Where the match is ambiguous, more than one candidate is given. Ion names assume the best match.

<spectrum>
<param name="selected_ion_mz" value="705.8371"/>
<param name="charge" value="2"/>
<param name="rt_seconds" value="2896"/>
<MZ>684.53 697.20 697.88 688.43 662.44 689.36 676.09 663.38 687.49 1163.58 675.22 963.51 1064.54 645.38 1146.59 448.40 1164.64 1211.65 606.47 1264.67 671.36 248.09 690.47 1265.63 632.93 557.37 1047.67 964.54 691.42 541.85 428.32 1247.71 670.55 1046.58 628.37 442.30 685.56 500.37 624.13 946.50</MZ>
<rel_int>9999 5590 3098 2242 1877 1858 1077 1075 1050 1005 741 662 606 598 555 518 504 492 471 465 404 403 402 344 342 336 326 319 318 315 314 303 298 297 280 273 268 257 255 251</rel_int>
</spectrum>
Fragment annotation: y2+ at 248.09; y4+ at 448.40; b4+ at 557.37; y10++ at 606.47; b5+ at 671.36; parent-H2O++ at 697.20; b7-NH3+ at 946.50; b7+ at 963.51; b7+ isotope at 964.54; b8-H2O+ at 1046.58; b8+ at 1064.54; b9-NH3+ at 1146.59; b9+ at 1163.58; b9+ isotope at 1164.64; y10+ at 1211.65; b10-NH3+ at 1247.71; b10+ at 1264.67; b10+ isotope at 1265.63
What it could be:
* (carb)-RPEMNYETVTK (85%)
Modifications: carbamylation on the N-terminus
Elemental formula: C59H95N17O21S
Calculated mass: 1409.6609 Da
Error: -0.9 ppm
Matched intensity: 33%
Bonds covered: 7 of 10
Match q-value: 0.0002
Protein: tRNA uridine 5-carboxymethylaminomethyl modification enzyme MnmG (mnmG, P25812)
Order not fixed by the main ion series: P2-M4, Y6-E7

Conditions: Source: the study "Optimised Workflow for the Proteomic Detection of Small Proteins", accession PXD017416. Sample origin: Bacillus subtilis subsp. subtilis str. 168. Experimental condition: strain: 168 trp+; material: cells; extract: Lys-C digest; method: LTQ Orbitrap Elite, CID. Fragmentation = CID. Fragments were measured at unit resolution, so match them within 0.5 m/z.